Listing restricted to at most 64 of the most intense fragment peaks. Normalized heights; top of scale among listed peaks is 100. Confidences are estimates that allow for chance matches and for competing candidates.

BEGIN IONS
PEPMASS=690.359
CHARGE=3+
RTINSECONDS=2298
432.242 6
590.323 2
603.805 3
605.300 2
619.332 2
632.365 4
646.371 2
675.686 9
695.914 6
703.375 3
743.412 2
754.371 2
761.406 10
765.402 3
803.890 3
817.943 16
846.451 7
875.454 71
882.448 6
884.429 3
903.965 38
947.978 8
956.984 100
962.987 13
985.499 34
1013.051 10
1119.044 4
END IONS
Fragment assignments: 432.24: y4+, 632.37: y6+, 761.41: y7+, 646.37: y11++, 695.91: y12++, 817.94: y14++, 903.97: y15++, 985.50: y16++, 605.30: b9++, 754.37: b12-NH3++
Candidate: VYD(cam)DEVRKFVESLGVEK, 35% or (cam)-VYDDEVRKFVESLGVEK, 15% or VYDDE(cam)VRKFVESLGVEK, 10% or VYDD(cam)EVRKFVESLGVEK, 10%
Precursor neutral mass: 2068.055 Da

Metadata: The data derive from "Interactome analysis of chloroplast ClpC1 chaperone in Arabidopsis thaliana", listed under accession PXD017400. The sample was obtained from Arabidopsis thaliana. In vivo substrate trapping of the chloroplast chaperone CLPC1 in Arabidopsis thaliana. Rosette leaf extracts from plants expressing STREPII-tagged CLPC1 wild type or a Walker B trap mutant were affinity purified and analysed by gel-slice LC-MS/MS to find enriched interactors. Conditions of this sample: material: rosette leaf, StrepTactin affinity eluate. Proteolysis: trypsin. Which instrument? Q Exactive.